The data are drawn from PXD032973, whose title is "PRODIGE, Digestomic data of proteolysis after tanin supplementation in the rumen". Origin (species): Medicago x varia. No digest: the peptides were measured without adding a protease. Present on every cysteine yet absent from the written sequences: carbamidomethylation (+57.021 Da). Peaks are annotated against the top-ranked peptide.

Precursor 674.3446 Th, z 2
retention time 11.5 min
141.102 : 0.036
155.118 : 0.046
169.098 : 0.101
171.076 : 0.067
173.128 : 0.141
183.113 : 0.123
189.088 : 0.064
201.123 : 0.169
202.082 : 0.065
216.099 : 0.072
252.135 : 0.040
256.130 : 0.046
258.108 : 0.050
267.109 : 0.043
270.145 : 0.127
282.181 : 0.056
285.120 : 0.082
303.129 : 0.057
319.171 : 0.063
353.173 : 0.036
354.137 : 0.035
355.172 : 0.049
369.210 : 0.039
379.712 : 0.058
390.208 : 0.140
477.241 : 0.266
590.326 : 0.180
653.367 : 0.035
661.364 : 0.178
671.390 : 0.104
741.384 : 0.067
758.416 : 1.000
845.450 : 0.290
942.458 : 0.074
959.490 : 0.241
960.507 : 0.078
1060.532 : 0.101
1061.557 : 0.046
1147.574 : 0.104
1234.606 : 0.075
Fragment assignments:
internal-PA-CO 141.102
internal-PA 169.098
internal-ST-H2O 171.076
a2+ 173.128
b2-H2O+ 183.113
internal-ST 189.088
b2+ 201.123
internal-NS 202.082
internal-TN 216.099
internal-SPA 256.130
b3-H2O+ 270.145
internal-PAL 282.181
internal-STN-H2O 285.120
internal-STN 303.129
y3+ 319.171
y8++ 379.712
y4+ 390.208
y5+ 477.241
y6+ 590.326
y7+ 661.364
y8-NH3+ 741.384
y8+ 758.416
y9+ 845.450
y10-NH3+ 942.458
y10+ 959.490
y11+ 1060.532
y12+ 1147.574
y13+ 1234.606
What it could be:
1. LSSTNSPALSAGRS	confident, 99%
Modified residues: none
Molecular formula: C54H94N18O22
Matched intensity: 87%
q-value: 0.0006
Order not fixed by the main ion series: G12-S14